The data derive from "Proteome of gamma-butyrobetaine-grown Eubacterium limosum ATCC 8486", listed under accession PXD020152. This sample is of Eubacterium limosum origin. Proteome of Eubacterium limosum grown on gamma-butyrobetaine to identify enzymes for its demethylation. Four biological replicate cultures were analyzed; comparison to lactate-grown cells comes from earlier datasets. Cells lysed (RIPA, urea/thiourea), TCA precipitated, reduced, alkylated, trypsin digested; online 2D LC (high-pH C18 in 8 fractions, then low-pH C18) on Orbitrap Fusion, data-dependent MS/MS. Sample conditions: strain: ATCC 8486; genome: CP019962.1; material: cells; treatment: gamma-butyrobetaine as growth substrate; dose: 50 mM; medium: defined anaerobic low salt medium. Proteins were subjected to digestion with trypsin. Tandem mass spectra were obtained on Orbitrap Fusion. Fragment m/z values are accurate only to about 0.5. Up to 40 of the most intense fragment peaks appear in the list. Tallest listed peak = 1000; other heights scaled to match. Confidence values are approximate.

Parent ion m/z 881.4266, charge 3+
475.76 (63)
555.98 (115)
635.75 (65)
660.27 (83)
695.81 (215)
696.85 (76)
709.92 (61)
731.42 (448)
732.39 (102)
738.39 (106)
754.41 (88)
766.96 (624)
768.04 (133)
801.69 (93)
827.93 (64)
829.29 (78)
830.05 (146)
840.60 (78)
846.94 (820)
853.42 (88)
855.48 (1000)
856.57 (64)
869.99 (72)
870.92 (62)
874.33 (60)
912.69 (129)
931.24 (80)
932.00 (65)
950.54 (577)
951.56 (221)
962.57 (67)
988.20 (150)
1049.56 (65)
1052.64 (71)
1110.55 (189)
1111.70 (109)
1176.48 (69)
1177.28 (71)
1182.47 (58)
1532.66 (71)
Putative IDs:
#1 VYYC(cam)DNFEEVAAAC(cam)PVPLVIAGGK | 0.60
Measured neutral mass: 2641.258 Da
Peaks accounted for: 475.76 (y10 2+), 555.98 (y11 2+), 660.27 (b10 2+), 695.81 (b11 2+), 731.42 (b12 2+), 754.41 (y8), 766.96 (b13 2+), 846.94 (b14 2+), 853.42 (y9), 950.54 (y10), 951.56 (y10 iso1), 1110.55 (y11), 1111.70 (y11 iso1), 1532.66 (b13)